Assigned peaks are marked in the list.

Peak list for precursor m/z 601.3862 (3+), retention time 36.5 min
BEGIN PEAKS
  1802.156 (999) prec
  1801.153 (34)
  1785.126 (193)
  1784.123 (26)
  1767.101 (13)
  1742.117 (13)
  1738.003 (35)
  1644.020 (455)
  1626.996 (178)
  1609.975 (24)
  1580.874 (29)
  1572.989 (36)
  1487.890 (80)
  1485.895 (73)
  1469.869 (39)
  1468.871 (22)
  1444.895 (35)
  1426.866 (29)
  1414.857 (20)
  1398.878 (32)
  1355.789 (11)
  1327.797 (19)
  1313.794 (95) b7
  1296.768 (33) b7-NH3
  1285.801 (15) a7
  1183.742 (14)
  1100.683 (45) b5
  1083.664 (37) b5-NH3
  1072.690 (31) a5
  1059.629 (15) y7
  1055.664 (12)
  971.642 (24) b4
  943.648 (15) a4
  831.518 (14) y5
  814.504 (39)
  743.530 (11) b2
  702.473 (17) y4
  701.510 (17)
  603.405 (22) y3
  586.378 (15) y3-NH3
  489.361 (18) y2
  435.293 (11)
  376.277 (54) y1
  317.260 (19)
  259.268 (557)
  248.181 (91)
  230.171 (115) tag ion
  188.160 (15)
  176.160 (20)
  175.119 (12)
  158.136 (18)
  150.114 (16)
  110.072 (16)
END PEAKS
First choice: (tmt)-K(tmt)RVEEVNIK(tmt) (prob. 0.90)
Formula: C72[13C]12H147N18[15N]3O21
Monoisotopic mass: 1801.1394 Da
Matched intensity: 41%
Bonds covered: 6 of 8
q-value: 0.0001
Protein match: GTP pyrophosphokinase (relA, O54408)
Location: 227-235
Precursor neutral mass: 1801.137 Da

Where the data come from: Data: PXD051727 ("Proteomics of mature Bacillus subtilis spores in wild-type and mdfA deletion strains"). The sample originates from Bacillus subtilis PY79. Conditions of this sample: strain: PY79; material: mature spores; extract: high pH reversed-phase peptide fraction; fraction: 6. Protease: trypsin. The measurements were made on Orbitrap Fusion.